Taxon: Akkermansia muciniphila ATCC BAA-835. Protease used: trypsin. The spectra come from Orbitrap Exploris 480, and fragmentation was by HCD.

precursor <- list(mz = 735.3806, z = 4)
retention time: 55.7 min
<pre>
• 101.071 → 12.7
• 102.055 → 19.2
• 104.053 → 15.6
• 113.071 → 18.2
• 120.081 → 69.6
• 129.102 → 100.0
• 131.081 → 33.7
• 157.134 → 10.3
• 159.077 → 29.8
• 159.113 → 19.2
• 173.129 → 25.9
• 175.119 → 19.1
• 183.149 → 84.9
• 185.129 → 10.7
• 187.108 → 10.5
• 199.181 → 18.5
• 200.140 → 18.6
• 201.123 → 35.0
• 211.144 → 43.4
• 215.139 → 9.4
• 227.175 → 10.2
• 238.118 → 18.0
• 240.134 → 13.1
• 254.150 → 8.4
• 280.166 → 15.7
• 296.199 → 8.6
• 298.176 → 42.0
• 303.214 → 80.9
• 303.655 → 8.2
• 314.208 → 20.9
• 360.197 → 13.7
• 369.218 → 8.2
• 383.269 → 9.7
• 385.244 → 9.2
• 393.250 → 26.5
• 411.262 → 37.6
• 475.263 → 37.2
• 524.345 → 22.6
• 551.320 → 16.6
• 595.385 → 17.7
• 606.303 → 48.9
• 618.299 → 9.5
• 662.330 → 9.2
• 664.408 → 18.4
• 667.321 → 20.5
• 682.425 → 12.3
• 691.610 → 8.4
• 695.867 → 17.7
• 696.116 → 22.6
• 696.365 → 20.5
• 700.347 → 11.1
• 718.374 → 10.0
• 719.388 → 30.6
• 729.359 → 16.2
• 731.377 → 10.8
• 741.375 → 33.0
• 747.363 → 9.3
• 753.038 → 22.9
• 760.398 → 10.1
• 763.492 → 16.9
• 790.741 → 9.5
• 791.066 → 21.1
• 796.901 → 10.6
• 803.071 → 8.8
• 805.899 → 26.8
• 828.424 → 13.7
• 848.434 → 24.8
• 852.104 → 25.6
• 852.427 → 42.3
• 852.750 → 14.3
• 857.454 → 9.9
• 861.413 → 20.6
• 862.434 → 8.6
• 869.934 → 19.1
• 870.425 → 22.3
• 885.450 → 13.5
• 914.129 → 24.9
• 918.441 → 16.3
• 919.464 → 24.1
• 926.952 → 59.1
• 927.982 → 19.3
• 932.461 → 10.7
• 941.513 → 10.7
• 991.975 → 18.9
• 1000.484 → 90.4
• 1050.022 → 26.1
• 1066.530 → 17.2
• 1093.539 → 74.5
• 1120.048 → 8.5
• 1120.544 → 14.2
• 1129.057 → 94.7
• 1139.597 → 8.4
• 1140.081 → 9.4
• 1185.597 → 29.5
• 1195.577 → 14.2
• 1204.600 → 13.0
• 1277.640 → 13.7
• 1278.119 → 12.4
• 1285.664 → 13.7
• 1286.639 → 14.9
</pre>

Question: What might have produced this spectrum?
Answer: GTPLSLIASVFNQEGTKEFAELMGDKR
Conf.: 99%
Also possible: none in contention

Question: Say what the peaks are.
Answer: y20++ = 1129.057, y17++ = 1000.484, internal PL-CO = 183.149, y2 = 303.214, y19++ = 1093.539, F immonium = 120.081, y16++ = 926.952, y5 = 606.303, internal PL = 211.144, internal PLS = 298.176, internal PLSL = 411.262, y4 = 475.263, internal LS = 201.123, a2 = 131.081, y13++ = 741.375, y6 = 719.388, b2 = 159.077, y21++ = 1185.597, y14++ = 805.899, y18++ = 1050.022, internal LS-CO = 173.129, y7 = 848.434, y8 = 919.464, y20+++ = 753.038, y25++++ M+1 = 696.116, internal PLSLI = 524.345, internal LSL = 314.208, y15-NH3++ = 861.413, y17+++ = 667.321, y25++++ M+2 = 696.365, b18-H2O++ = 927.982, E immonium = 102.055, internal SV-CO = 159.113, y15++ = 869.934, y1 = 175.119, y17-NH3++ = 991.975, internal LI-CO = 199.181, b7-H2O = 664.408, b3-H2O = 238.118, internal PLSLIA = 595.385, y25++++ = 695.867, y9 = 1066.530, b6-H2O = 551.320, y16-NH3++ = 918.441, y19+++ = 729.359, internal PLS-H2O = 280.166, M immonium = 104.053, y10 = 1195.577, y20-NH3++ = 1120.544, y22+++ = 828.424, y23++ = 1285.664, y6++ = 360.197, Q immonium = 101.071, b7 = 682.425, y18+++ = 700.347, internal IA = 185.129, y14-H2O++ = 796.901, internal SV = 187.108, internal IA-CO = 157.134, internal LI = 227.175, y16+++ = 618.299, y21+++ = 790.741, y11++ = 662.330, internal SLIA = 385.244, internal LSL-H2O = 296.199, y20-H2O++ = 1120.048, y5++ = 303.655, b4 = 369.218